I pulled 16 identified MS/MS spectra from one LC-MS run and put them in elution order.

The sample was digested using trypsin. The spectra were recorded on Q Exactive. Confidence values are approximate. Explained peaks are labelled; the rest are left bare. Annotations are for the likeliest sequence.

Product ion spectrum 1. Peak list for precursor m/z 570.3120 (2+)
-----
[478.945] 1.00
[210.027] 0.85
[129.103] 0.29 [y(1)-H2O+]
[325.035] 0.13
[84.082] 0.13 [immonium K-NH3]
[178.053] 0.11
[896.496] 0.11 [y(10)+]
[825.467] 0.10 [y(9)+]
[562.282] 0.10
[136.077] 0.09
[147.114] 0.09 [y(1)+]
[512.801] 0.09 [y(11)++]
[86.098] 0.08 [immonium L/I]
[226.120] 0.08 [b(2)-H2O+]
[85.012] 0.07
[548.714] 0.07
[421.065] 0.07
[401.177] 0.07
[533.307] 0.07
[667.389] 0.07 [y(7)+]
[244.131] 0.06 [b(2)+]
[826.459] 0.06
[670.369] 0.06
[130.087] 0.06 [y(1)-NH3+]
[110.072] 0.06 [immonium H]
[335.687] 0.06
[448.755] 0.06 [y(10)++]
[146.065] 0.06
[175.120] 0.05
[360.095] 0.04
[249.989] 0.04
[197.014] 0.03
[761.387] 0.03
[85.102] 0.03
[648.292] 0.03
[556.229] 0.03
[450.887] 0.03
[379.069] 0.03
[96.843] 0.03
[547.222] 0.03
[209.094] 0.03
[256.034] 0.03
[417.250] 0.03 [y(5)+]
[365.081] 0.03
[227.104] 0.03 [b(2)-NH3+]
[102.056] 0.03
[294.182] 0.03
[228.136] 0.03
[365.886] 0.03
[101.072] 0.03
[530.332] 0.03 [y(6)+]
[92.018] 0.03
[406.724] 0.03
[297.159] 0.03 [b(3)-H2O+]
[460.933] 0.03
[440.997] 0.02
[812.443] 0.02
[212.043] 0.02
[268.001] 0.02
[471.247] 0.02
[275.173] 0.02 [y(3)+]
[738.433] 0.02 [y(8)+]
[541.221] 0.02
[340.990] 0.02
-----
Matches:
  DKASAHLAAGAK (0.99)
Precursor error: -0.0 ppm
Matched intensity: 28%

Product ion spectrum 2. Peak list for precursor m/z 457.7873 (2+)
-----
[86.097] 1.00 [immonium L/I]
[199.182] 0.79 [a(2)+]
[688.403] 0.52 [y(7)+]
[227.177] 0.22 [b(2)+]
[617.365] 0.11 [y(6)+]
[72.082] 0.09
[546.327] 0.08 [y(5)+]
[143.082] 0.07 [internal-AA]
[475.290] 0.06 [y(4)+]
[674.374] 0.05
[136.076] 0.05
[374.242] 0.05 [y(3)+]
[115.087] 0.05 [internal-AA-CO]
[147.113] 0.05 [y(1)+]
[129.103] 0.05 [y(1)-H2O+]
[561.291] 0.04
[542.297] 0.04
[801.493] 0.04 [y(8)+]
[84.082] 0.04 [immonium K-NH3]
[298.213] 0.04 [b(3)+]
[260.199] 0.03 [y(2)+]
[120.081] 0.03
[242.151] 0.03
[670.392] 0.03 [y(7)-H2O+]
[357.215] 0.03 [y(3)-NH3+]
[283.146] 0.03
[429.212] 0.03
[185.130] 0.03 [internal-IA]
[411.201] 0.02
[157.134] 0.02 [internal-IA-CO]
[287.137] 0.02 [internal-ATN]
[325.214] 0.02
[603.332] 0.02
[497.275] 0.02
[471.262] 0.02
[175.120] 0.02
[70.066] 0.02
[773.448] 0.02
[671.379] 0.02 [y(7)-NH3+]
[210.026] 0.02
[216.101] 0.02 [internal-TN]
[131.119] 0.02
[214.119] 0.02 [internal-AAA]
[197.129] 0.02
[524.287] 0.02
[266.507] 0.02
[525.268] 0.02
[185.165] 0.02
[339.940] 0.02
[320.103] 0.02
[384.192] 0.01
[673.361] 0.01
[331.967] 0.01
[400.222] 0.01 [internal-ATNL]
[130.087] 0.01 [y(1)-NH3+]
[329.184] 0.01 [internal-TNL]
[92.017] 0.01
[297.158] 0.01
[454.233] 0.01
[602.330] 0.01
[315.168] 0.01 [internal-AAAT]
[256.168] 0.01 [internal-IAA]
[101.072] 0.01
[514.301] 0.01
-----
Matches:
  LIAAATNLK (0.99)
Precursor error: +0.4 ppm
Matched intensity: 81%

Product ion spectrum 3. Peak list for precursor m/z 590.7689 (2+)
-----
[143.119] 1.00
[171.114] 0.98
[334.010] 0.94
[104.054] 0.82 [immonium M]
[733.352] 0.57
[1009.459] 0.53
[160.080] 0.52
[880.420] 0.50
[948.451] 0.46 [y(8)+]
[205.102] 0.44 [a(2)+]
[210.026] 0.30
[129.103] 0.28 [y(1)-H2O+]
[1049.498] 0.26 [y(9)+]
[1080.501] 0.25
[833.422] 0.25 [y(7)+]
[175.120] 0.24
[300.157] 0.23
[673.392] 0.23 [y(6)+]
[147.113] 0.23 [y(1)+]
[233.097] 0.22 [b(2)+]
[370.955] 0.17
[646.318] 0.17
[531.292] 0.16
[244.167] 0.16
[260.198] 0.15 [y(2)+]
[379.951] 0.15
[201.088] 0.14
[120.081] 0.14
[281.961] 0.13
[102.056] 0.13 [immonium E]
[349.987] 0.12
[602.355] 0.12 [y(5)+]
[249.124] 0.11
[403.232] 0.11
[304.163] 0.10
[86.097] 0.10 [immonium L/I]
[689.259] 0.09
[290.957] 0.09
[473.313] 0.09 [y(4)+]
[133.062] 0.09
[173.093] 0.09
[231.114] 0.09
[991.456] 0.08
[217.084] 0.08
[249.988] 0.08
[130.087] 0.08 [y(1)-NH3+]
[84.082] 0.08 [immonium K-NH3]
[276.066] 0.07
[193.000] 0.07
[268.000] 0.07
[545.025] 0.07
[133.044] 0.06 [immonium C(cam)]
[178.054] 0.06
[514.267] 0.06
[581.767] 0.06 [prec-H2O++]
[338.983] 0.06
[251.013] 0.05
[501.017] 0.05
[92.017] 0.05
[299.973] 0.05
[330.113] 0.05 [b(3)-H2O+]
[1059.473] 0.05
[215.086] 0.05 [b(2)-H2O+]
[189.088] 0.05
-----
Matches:
  MTDC[Carbamidomethyl]AENVLK (0.99)
Precursor error: -2.7 ppm
Matched intensity: 31%
Another precursor seems to contribute: VAEFSDQVER, 2+, precursor 590.29. Ions: b(2)+ 171.11, y(1)+ 175.12, b(3)+ 300.16, y(2)+ 304.16, y(3)+ 403.23, y(4)+ 531.29, y(5)+ 646.32, y(6)+ 733.35, y(7)+ 880.42, y(8)+ 1009.46, y(9)+ 1080.50

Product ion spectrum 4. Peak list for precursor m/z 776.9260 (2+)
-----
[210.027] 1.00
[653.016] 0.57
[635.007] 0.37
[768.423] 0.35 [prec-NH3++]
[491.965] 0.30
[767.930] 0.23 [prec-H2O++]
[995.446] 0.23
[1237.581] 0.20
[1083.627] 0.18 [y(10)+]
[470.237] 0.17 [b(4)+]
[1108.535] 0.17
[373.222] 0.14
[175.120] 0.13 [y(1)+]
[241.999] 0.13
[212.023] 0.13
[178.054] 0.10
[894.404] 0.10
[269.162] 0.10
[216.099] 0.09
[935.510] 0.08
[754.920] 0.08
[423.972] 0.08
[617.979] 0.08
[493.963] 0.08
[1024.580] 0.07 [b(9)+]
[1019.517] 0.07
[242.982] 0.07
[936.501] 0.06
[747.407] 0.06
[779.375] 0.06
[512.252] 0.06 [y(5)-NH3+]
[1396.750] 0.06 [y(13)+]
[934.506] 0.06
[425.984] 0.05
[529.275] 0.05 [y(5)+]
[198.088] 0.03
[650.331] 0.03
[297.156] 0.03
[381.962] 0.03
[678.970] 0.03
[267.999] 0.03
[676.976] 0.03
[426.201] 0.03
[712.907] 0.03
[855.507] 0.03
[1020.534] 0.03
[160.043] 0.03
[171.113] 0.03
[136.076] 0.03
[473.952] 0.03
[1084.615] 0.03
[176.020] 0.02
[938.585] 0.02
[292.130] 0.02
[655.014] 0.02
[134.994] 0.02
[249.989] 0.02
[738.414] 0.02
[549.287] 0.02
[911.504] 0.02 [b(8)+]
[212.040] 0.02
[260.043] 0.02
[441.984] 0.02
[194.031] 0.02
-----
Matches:
  RPTDTQIVIPAGER (0.90)
Precursor error: +0.3 ppm
Matched intensity: 20%

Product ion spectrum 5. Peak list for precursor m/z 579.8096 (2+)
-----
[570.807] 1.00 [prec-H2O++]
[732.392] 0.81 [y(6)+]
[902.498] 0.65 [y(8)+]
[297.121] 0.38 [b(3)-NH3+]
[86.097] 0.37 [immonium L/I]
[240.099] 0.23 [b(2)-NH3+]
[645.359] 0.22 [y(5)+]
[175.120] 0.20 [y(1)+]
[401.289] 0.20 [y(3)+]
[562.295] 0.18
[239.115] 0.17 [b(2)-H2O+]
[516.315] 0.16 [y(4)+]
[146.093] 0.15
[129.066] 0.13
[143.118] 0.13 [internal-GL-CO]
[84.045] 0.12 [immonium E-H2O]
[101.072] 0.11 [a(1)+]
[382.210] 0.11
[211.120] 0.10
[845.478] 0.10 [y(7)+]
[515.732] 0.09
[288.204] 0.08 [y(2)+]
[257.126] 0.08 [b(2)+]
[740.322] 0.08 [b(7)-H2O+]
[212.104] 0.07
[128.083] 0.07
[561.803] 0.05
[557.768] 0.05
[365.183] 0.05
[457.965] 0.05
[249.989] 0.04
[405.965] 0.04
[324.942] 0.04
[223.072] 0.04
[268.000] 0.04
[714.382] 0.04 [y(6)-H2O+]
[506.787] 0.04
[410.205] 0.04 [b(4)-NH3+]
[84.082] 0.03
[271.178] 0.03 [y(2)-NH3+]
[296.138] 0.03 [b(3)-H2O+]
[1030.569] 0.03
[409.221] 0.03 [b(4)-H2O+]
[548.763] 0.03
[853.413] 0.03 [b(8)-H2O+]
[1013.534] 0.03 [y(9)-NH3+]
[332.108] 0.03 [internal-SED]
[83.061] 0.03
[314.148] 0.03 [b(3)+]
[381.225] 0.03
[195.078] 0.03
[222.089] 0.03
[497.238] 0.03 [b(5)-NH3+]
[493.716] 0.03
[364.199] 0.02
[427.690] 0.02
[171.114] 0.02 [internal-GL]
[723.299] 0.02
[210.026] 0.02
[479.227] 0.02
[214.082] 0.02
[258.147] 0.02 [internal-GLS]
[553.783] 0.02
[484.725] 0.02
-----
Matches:
  QQGLSEDILR (0.99)
Precursor error: +0.5 ppm
Matched intensity: 76%

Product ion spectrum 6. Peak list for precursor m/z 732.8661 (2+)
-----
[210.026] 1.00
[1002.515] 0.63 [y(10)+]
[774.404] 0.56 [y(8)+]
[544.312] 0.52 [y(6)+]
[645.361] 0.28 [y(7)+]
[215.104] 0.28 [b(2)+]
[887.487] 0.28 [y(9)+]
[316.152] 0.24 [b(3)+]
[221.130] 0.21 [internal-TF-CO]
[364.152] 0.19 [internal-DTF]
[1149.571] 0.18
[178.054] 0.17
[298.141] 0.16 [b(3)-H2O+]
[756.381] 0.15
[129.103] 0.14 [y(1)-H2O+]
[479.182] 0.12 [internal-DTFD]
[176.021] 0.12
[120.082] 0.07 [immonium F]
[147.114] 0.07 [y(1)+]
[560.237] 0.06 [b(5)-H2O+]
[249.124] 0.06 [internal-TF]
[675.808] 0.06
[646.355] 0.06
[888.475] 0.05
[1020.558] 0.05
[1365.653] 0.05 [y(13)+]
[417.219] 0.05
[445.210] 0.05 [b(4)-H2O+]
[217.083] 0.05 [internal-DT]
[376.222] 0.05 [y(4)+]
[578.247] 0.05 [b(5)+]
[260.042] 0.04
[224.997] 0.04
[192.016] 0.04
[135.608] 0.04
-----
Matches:
  VDTFDIETPAGTAK (0.99)
Precursor error: +2.2 ppm
Matched intensity: 67%

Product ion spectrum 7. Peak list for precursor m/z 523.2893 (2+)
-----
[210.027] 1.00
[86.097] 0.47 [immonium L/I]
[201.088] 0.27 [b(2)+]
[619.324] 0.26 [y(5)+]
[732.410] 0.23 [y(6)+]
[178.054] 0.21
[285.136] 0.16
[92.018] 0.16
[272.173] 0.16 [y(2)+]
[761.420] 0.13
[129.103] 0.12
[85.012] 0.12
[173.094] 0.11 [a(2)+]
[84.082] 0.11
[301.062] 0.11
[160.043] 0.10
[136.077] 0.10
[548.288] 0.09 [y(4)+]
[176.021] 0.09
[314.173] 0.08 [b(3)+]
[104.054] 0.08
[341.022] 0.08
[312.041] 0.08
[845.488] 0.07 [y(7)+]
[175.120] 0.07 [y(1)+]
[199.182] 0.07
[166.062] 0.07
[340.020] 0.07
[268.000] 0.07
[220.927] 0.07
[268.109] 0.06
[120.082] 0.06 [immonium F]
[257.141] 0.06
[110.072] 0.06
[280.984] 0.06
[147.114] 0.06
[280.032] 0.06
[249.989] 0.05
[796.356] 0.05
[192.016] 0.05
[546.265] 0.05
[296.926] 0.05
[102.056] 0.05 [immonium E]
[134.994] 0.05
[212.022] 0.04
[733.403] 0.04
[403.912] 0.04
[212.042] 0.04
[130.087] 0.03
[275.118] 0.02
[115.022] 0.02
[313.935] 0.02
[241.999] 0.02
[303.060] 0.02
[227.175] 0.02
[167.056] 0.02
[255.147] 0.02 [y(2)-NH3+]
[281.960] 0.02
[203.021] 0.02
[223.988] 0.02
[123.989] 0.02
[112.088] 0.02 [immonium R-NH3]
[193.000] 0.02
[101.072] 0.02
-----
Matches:
  AEILAFEPR (0.99)
Precursor error: +3.5 ppm
Matched intensity: 32%

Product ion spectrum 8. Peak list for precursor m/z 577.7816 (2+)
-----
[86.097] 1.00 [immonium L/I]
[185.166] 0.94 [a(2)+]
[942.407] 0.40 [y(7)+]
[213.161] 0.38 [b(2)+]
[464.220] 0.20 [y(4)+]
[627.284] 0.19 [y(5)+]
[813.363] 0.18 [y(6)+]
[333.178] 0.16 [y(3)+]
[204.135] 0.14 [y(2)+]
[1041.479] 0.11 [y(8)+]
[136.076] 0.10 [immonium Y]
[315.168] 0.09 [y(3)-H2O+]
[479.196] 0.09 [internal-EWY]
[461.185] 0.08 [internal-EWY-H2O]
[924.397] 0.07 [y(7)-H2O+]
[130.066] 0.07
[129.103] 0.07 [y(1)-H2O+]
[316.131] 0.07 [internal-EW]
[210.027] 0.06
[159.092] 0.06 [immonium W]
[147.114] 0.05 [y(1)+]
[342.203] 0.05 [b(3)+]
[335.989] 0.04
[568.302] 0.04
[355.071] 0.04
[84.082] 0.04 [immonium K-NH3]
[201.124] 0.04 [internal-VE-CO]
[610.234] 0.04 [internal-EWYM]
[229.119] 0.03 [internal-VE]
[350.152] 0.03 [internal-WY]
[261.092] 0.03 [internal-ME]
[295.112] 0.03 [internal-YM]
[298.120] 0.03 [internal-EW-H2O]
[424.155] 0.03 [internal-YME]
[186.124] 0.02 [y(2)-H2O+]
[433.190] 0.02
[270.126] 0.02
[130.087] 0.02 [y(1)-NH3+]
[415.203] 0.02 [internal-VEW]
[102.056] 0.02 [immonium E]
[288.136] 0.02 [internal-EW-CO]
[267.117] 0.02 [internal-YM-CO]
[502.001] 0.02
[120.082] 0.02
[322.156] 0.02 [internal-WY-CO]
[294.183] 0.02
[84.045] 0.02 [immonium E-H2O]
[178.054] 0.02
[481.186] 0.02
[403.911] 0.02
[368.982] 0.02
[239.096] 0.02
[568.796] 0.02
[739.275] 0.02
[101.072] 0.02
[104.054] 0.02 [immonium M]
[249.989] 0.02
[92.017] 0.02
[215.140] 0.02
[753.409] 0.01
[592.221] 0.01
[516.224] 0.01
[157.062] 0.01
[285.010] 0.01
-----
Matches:
  IVEWYMEGK (0.99)
Precursor error: +0.7 ppm
Matched intensity: 89%

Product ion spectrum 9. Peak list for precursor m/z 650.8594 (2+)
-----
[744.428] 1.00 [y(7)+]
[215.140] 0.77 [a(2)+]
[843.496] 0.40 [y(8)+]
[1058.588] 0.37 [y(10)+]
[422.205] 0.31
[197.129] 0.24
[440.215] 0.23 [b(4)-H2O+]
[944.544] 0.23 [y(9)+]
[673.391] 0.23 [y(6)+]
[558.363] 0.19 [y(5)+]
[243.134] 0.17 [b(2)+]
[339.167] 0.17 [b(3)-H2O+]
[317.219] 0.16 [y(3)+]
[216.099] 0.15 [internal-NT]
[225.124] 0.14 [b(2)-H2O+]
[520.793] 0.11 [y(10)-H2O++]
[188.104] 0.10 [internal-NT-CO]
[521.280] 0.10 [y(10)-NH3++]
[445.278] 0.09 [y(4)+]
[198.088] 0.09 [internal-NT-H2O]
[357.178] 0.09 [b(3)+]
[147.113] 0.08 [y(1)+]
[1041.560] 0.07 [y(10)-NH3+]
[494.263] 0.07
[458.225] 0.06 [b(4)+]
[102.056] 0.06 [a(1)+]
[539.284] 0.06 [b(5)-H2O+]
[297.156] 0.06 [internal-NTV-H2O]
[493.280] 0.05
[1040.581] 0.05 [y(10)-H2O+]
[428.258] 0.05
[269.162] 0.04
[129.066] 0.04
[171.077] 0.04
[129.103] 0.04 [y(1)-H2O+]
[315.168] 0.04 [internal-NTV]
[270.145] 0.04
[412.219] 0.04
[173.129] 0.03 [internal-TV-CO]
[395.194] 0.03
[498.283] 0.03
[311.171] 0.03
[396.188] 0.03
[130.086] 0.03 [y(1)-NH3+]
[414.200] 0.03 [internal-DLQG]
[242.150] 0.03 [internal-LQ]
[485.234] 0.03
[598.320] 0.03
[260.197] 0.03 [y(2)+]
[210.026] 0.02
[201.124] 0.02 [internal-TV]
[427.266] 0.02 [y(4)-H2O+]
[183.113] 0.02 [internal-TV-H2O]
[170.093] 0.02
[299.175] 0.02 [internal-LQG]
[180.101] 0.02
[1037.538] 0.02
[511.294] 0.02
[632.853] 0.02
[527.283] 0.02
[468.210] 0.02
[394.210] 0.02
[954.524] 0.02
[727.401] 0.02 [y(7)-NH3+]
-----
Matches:
  EINTVADLQGLK (0.99)
Precursor error: +0.6 ppm
Matched intensity: 81%

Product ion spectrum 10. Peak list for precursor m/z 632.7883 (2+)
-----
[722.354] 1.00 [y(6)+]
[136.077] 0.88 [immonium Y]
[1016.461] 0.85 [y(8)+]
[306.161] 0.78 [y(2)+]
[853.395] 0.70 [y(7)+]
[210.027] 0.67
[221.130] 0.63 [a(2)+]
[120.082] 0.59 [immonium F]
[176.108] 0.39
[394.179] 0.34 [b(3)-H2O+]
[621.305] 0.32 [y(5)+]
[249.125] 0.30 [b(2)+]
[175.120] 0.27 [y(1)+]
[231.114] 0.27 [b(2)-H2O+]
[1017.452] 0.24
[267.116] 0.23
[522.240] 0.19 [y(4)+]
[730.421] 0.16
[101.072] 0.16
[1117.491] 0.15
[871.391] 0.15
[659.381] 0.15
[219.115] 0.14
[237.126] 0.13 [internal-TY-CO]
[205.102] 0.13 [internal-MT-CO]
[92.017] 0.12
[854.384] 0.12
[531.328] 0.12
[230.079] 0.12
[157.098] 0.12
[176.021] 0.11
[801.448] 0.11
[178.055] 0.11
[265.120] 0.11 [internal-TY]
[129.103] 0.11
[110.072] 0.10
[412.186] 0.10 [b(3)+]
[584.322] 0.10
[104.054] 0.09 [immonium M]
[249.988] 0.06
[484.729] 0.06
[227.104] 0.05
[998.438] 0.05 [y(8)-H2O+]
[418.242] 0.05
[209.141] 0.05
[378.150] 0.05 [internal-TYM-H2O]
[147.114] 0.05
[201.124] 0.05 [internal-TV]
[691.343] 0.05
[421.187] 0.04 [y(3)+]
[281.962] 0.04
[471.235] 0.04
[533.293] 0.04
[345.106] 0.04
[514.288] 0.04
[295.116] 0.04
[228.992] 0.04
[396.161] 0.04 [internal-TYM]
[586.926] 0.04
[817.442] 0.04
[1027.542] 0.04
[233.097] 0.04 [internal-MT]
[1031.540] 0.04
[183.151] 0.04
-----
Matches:
  FTYMTVTDMR (0.99)
Precursor error: -0.6 ppm
Matched intensity: 64%
Another precursor seems to contribute: HVYAIGDDPEAAQLSGVR, 3+, precursor 633.32. Ions: y(4)+ 418.24, b(4)+ 471.24, y(5)+ 531.33, b(5)+ 584.32, y(7)+ 730.42

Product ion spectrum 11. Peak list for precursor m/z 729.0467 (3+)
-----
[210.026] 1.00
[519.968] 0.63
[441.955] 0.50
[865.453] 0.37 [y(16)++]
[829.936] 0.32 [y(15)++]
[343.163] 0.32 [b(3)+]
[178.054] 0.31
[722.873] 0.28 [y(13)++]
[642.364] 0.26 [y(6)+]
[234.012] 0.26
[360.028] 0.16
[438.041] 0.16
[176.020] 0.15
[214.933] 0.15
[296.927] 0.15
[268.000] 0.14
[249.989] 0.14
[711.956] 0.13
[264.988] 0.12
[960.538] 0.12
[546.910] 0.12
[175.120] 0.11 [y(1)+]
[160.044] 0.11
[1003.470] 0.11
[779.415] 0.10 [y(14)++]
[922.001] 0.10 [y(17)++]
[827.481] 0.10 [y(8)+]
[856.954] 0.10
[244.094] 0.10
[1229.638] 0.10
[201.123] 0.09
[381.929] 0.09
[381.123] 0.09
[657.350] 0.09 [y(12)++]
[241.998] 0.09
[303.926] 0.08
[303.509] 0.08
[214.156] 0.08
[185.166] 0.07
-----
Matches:
  VDQIATLMTQEQGKPIGEAR (0.90)
Precursor error: -1.2 ppm
Matched intensity: 28%

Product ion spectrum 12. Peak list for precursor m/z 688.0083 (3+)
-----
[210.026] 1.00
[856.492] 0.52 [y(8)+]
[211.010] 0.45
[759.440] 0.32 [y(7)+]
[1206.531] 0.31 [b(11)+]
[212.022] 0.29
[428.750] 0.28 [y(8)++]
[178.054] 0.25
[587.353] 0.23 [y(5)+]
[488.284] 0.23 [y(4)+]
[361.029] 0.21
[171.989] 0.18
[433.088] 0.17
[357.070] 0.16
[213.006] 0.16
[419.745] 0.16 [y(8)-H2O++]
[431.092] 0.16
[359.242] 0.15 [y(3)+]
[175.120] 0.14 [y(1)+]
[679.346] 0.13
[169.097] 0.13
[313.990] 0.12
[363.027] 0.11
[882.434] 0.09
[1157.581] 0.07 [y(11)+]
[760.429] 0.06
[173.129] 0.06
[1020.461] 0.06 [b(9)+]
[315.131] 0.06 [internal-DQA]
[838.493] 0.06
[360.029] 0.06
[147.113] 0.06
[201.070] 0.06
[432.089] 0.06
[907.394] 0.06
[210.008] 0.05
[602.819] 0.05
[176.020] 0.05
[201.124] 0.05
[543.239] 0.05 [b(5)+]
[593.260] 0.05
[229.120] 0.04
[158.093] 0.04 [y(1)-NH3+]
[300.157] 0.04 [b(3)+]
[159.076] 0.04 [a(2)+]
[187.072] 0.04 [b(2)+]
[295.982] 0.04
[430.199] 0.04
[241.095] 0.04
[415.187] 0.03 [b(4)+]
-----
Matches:
  ADIDQAYKDADPATVEALR (0.99)
Precursor error: +0.8 ppm
Matched intensity: 38%

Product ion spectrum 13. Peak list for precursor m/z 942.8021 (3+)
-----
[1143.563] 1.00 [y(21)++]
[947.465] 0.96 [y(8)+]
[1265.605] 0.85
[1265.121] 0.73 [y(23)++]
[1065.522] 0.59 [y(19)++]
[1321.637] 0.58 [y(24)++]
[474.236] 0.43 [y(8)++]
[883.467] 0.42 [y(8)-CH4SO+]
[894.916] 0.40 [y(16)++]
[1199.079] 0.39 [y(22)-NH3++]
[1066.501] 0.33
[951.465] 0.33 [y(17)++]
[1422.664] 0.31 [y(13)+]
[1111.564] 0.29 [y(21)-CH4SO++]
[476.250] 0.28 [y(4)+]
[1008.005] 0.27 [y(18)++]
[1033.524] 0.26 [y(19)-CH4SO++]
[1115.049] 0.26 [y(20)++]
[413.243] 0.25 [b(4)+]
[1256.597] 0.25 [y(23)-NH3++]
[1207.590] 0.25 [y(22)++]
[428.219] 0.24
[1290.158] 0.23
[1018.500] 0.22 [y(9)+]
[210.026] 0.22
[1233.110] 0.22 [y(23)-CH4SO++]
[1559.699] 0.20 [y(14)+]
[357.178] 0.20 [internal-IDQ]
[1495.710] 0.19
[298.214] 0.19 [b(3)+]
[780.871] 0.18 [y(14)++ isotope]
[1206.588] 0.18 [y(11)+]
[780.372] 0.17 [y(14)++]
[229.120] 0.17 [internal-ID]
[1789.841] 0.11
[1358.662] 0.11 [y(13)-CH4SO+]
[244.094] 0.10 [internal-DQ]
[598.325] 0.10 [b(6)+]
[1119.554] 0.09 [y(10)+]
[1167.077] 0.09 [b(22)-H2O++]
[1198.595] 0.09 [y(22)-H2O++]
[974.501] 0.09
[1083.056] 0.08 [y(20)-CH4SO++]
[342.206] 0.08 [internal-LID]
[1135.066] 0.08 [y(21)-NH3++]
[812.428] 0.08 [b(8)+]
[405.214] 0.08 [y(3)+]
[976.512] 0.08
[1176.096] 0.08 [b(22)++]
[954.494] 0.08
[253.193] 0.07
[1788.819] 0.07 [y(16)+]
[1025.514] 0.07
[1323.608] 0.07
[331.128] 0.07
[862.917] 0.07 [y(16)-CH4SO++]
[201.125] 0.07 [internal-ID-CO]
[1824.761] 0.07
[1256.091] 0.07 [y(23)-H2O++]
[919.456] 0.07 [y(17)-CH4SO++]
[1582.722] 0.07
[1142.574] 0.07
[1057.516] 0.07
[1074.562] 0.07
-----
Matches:
  ALIDQGVDIITQHTDSTAPM[Oxidation]QVATER (0.99)
Precursor error: -0.7 ppm
Matched intensity: 79%

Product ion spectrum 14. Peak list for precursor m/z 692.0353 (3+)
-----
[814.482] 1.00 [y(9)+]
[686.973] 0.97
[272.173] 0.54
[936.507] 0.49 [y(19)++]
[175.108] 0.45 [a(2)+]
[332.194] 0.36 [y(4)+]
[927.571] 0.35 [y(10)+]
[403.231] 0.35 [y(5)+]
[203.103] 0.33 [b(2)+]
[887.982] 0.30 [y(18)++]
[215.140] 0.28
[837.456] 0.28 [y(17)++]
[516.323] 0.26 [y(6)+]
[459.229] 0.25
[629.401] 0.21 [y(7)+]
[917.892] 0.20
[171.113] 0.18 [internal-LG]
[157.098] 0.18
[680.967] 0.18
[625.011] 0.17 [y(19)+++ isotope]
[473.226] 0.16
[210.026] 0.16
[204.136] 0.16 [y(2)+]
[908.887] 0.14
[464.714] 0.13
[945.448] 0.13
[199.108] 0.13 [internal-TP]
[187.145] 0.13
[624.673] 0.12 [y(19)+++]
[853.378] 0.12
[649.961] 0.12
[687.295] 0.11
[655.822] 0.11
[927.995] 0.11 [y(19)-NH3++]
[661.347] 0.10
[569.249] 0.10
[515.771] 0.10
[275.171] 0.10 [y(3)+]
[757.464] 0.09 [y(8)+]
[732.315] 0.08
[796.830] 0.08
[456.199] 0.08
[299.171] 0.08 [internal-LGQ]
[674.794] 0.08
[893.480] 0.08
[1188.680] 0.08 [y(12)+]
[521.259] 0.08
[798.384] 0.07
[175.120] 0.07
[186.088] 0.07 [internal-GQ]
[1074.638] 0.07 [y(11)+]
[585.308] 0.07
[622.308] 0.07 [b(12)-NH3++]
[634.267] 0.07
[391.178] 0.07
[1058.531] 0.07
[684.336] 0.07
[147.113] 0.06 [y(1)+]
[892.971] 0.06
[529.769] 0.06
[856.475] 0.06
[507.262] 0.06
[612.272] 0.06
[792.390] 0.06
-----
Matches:
  TTPTGGKDQNFLGQLLAGAGK (0.99)
Precursor error: -0.7 ppm
Matched intensity: 52%

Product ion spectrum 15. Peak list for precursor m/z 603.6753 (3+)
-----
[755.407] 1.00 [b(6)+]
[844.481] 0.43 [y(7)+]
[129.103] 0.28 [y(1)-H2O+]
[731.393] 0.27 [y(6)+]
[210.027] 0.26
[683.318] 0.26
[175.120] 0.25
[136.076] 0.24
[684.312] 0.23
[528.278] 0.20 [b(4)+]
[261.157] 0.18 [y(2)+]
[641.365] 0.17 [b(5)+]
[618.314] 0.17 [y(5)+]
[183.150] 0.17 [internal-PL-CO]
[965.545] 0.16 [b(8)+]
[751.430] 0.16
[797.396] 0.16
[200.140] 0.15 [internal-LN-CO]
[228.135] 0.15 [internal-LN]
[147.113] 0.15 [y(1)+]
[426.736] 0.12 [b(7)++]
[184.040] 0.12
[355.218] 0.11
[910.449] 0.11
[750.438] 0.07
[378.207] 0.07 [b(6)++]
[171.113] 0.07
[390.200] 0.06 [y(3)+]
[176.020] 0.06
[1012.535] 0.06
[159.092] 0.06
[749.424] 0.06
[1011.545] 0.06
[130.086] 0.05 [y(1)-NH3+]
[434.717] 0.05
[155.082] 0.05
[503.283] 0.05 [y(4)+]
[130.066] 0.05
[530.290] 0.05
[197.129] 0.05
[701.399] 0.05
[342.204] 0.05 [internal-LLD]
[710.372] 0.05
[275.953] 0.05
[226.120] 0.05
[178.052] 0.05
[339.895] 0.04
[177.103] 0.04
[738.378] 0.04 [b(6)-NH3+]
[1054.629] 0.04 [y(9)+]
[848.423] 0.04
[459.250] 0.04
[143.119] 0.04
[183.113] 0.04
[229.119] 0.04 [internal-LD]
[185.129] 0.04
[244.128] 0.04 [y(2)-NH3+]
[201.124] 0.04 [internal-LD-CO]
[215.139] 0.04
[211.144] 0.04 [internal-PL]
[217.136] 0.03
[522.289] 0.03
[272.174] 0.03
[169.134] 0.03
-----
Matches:
  RIEELNPLLLDIENK (0.99)
Precursor error: -0.2 ppm
Matched intensity: 56%

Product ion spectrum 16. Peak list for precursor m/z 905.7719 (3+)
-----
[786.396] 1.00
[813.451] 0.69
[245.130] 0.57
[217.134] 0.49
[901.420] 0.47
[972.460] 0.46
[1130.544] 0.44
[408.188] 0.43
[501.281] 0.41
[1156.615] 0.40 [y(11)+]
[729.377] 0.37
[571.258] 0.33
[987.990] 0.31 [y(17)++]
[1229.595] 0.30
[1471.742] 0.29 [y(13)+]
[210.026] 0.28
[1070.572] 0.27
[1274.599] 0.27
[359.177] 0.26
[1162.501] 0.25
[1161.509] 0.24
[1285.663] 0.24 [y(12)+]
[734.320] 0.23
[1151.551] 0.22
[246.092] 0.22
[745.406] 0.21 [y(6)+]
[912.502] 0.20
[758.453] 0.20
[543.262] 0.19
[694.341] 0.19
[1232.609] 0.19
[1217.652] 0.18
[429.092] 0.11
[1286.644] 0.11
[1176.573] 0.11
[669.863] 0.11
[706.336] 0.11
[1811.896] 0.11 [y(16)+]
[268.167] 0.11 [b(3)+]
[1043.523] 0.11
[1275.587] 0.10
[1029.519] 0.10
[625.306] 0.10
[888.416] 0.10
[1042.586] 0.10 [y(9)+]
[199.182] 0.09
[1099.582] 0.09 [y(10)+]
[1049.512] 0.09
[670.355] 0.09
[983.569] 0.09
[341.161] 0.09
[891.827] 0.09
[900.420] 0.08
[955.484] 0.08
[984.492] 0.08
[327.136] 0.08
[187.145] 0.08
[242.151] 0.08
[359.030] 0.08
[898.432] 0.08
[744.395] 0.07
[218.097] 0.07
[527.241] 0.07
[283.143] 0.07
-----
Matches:
  VAPFYYYPGWWEGGPTVHSLFNK (0.90)
Precursor error: -0.7 ppm
Matched intensity: 13%